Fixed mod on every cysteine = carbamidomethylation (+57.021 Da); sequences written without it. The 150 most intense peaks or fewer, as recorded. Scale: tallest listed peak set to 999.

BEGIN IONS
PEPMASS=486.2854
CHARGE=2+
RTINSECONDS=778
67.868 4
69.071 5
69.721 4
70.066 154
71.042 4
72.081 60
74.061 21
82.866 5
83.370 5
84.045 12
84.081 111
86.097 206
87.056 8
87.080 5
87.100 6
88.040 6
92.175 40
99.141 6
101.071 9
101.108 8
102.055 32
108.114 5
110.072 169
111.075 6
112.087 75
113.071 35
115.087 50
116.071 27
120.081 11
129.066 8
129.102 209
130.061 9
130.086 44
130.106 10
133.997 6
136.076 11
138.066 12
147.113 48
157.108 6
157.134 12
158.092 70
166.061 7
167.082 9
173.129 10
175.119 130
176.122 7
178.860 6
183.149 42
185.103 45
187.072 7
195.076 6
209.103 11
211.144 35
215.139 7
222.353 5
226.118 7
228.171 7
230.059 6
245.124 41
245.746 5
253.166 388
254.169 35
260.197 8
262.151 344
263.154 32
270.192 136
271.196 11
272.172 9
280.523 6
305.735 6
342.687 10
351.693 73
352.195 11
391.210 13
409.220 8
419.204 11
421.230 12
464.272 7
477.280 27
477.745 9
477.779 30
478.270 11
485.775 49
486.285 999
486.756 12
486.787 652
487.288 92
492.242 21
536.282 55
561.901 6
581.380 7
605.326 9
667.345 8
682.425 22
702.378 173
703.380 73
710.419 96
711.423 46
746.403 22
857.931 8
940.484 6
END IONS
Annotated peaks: 175.119 is y1 +R | 262.151 is y2 +S | 492.242 is y4 +TE | 605.326 is y5 +L | 702.378 is y6 +P | 351.693 is y6²⁺ | 270.192 is b2 +LR | 581.380 is b5 +PLT | 710.419 is b6 +E | 157.108 is y1-H2O | 158.092 is y1-NH3 | 245.124 is y2-NH3 | 342.687 is y6-H2O²⁺ | 421.230 is y7-NH3²⁺ | 253.166 is b2-NH3 | 682.425 is a6 | 477.280 is precursor-H2O²⁺ | 486.285 is precursor²⁺ | 183.149 is int PL-CO | 211.144 is int PL | 215.139 is int LT | 70.066 is imm. P | 74.061 is imm. T | 84.045 is imm. E-H2O | 86.097 is imm. L/I | 102.055 is imm. E | 112.087 is imm. R-NH3 | 87.100 is imm. L/I M+1 | 176.122 is y1 M+1 | 254.169 is b2-NH3 M+1 | 263.154 is y2 M+1 | 271.196 is b2 M+1 | 352.195 is y6²⁺ M+1 | 477.779 is precursor-H2O²⁺ M+1 | 486.787 is precursor²⁺ M+1 | 487.288 is precursor²⁺ M+2 | 703.380 is y6 M+1 | 711.423 is b6 M+1
Proposed peptide: LRPLTESR
Probability: 99%
Mods: none
Molecular formula: C41H74N14O13
Calculated monoisotopic mass: 970.5560 Da
Precursor mass error: +0.3 ppm
Bonds covered: 6 of 7
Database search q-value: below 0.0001
From protein: Glucose-1-phosphate adenylyltransferase (glgC, B6EQL6)
Position in protein: 30-37
Protein's organism: Aliivibrio salmonicida
Residues the ladder does not order: L1-R2

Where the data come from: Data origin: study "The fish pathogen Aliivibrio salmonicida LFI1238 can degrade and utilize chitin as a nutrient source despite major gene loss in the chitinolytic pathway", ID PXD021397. organism=Aliivibrio salmonicida LFI1238. Sample details: strain: LFI1238; medium: minimal medium with 1% beta-chitin as sole carbon source; time: mid-exponential phase. Digestion enzyme: trypsin. MS/MS on Q Exactive, fragmentation by HCD.